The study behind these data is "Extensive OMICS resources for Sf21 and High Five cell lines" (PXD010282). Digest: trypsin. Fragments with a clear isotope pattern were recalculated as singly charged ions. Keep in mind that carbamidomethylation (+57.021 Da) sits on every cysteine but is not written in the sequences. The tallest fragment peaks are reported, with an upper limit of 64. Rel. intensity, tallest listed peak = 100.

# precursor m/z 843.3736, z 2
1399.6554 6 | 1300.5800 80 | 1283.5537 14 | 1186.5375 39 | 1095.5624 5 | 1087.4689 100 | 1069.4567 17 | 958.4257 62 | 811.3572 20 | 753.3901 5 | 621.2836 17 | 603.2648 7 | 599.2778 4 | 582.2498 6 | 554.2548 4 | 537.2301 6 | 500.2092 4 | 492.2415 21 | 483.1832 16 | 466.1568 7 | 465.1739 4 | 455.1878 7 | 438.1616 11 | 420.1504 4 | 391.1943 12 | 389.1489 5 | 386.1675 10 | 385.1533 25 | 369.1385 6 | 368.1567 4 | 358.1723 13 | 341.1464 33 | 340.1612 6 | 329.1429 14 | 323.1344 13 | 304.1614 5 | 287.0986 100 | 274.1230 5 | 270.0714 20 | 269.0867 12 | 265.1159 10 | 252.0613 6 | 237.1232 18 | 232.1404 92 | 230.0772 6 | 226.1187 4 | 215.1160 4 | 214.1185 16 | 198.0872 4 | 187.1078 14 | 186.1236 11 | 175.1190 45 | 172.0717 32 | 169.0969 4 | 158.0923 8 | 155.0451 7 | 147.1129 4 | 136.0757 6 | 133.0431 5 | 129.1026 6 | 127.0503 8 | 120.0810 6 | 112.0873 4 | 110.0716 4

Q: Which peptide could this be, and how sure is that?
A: GNDVNVEFW[Trp->Kynurenin]ETSER
Assignment confidence: 90%

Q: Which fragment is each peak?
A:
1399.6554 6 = y11+ | 1300.5800 80 = y10+ | 1283.5537 14 = y10-NH3+ | 1186.5375 39 = y9+ | 1095.5624 5 = ? | 1087.4689 100 = y8+ | 1069.4567 17 = y8-H2O+ | 958.4257 62 = y7+ | 811.3572 20 = y6+ | 753.3901 5 = ? | 621.2836 17 = y5+ | 603.2648 7 = ? | 599.2778 4 = b6+ | 582.2498 6 = b6-NH3+ | 554.2548 4 = ? | 537.2301 6 = ? | 500.2092 4 = b5+ | 492.2415 21 = y4+ | 483.1832 16 = b5-NH3+ | 466.1568 7 = ? | 465.1739 4 = ? | 455.1878 7 = ? | 438.1616 11 = ? | 420.1504 4 = ? | 391.1943 12 = y3+ | 389.1489 5 = ? | 386.1675 10 = b4+ | 385.1533 25 = ? | 369.1385 6 = b4-NH3+ | 368.1567 4 = b4-H2O+ | 358.1723 13 = a4+ | 341.1464 33 = ? | 340.1612 6 = ? | 329.1429 14 = internal NDV | 323.1344 13 = ? | 304.1614 5 = y2+ | 287.0986 100 = b3+ | 274.1230 5 = ? | 270.0714 20 = b3-NH3+ | 269.0867 12 = b3-H2O+ | 265.1159 10 = ? | 252.0613 6 = ? | 237.1232 18 = ? | 232.1404 92 = ? | 230.0772 6 = internal ND | 226.1187 4 = ? | 215.1160 4 = ? | 214.1185 16 = internal VN | 198.0872 4 = ? | 187.1078 14 = ? | 186.1236 11 = internal VN-CO | 175.1190 45 = y1+ | 172.0717 32 = b2+ | 169.0969 4 = ? | 158.0923 8 = y1-NH3+ | 155.0451 7 = b2-NH3+ | 147.1129 4 = ? | 136.0757 6 = ? | 133.0431 5 = ? | 129.1026 6 = ? | 127.0503 8 = ? | 120.0810 6 = imm. F | 112.0873 4 = imm. R-NH3 | 110.0716 4 = ?

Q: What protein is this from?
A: Aminomethyltransferase (LOC118278202, A0A9R0F0L7, Spodoptera frugiperda), residues 172 to 185.

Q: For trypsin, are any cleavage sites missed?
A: No missed cleavages.

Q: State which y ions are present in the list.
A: y1, y2, y3, y4, y5, y6, y7, y8, y9, y10 and y11.